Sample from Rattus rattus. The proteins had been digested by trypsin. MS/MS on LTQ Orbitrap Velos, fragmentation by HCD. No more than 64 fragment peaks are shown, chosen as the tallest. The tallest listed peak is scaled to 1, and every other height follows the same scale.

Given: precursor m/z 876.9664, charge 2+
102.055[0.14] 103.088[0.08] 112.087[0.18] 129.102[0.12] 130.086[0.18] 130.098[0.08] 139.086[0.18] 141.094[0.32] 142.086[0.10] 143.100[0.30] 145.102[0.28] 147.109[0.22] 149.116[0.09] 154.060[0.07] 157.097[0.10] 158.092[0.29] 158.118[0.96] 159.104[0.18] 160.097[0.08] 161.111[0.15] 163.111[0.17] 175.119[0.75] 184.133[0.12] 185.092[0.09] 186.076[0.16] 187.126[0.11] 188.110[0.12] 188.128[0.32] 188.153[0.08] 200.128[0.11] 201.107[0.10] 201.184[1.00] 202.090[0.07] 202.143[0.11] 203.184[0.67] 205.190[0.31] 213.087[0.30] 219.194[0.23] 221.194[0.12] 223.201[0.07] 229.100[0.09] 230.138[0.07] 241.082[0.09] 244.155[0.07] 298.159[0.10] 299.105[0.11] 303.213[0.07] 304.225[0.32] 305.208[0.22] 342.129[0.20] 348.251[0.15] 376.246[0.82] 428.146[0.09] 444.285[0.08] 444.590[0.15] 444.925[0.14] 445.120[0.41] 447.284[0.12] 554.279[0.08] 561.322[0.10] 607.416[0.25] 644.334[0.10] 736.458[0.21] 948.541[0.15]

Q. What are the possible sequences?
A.
  [iTRAQ8plex]-AANEDPDEK[iTRAQ8plex]R (high)

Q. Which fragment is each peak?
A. y1 at 175.12; y2 at 607.42; y3 at 736.46; y5 at 948.54; b1 at 376.25; b2 at 447.28; b3 at 561.32; y1-NH3 at 158.09; a1 at 348.25; internal-EDP at 342.13; immonium E at 102.06; immonium R-NH3 at 112.09; cleaved tag at 305.21

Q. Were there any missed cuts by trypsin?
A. The chain stayed uncut after K9, which makes 1.

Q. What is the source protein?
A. Cyclic AMP-dependent transcription factor ATF-2 (Atf2, Q00969, Rattus norvegicus), residues 328 to 337.

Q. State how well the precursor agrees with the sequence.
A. -4.6 ppm, based on a calculated m/z of 876.9705.